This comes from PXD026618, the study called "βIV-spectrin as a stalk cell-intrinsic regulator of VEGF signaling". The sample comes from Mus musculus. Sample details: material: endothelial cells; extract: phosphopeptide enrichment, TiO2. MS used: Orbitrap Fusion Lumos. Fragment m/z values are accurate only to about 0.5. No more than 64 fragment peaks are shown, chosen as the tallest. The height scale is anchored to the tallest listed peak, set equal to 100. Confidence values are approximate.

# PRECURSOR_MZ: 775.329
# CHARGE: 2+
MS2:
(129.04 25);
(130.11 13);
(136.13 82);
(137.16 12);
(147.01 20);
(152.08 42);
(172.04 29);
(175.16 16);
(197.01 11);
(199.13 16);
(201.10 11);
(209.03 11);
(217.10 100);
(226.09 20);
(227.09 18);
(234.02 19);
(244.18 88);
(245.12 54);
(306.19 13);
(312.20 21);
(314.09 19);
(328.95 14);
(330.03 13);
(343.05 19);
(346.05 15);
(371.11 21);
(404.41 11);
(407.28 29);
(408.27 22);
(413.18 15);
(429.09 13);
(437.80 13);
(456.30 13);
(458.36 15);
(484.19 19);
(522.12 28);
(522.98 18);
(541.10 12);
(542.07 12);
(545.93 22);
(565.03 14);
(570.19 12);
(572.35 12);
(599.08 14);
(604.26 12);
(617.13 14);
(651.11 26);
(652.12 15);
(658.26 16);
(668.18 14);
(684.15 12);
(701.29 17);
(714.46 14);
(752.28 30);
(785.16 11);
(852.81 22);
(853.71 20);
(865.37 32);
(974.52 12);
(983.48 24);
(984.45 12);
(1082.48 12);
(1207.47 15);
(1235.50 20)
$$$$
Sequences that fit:
- MLS(ph)GSELTEDYPK (fair, 65%)
- MLSGS(ph)ELTEDYPK (speculative, 30%)
Source protein: Ubiquitin carboxyl-terminal hydrolase 37 (Usp37, Q8C0R0)
Location: 210-222
Species: Mus musculus
Precursor neutral mass: 1548.643 Da
Fragment assignments, taking the likeliest candidate: y1-H2O 129.04, Y immonium 136.13, y1 147.01, a2 217.10, y2-H2O 226.09, y2 244.18, b3-H3PO4 314.09, b4-H3PO4 371.11, y3 407.28, y4 522.12, y5 651.11, y6 752.28, y7 865.37, y11-H3PO4 1207.47